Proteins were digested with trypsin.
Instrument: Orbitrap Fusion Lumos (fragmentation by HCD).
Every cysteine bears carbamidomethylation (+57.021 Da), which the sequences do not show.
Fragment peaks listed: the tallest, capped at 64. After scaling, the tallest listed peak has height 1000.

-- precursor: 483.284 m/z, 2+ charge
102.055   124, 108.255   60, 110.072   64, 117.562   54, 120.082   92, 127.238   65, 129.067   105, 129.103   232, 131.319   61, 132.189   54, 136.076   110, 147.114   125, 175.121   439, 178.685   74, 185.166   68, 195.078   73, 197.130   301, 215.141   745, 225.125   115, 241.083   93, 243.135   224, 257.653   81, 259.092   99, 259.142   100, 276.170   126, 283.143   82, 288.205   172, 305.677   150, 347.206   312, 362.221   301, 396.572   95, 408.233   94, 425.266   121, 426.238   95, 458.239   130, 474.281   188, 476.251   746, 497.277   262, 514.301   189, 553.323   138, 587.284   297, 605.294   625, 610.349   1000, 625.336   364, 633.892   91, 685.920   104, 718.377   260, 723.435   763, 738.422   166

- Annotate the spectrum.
  175.121 [y1 +R], 288.205 [y2 +I], 425.266 [y3 +H], 553.323 [y4 +Q], 610.349 [y5 +G], 305.677 [y5++], 723.435 [y6 +I], 362.221 [y6++], 243.135 [b2 +EI], 408.233 [y3-NH3], 225.125 [b2-H2O], 102.055 [a1], 215.141 [a2], 474.281 [precursor-H2O++], 110.072 [imm H]

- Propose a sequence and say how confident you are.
  EIIGQHIR
Posterior probability: 99%
Close rivals: none found

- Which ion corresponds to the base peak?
  The peak at m/z 610.349 is assigned to y5, which represents the last 5 residues (GQHIR), charge 1+.